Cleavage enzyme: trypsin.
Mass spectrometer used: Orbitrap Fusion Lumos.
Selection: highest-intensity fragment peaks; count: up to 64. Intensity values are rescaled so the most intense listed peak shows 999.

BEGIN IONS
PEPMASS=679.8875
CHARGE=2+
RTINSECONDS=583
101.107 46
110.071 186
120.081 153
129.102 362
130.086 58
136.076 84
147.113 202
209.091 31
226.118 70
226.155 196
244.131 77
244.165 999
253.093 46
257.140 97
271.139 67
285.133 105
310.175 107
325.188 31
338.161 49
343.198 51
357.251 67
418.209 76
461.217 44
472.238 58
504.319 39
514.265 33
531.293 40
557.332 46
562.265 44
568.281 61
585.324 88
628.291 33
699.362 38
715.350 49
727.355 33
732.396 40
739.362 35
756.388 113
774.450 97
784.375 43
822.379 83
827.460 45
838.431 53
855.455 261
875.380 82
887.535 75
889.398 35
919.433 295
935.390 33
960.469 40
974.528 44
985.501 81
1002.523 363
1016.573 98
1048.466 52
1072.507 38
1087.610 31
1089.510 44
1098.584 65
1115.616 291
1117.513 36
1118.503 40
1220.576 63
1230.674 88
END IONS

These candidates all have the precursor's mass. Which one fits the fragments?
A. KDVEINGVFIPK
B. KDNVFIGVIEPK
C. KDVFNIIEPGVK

A
Count of matched b and y ions: 17 for A, 5 for B and 5 for C.

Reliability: very high
Ion assignments: 101.107 -> a1; 120.081 -> imm F; 129.102 -> y1-H2O; 130.086 -> y1-NH3; 147.113 -> y1; 226.118 -> b2-H2O; 226.155 -> y2-H2O; 244.131 -> b2; 244.165 -> y2; 271.139 -> int(NGV); 325.188 -> b3-H2O; 343.198 -> b3; 357.251 -> y3; 418.209 -> int(NGVF); 472.238 -> b4; 504.319 -> y4; 557.332 -> a5; 585.324 -> b5; 699.362 -> b6; 739.362 -> b7-NH3; 756.388 -> b7; 774.450 -> y7; 827.460 -> a8; 838.431 -> b8-NH3; 855.455 -> b8; 887.535 -> y8; 974.528 -> a9; 985.501 -> b9-NH3; 1002.523 -> b9; 1016.573 -> y9; 1087.610 -> a10; 1098.584 -> b10-NH3; 1115.616 -> b10; 1230.674 -> y11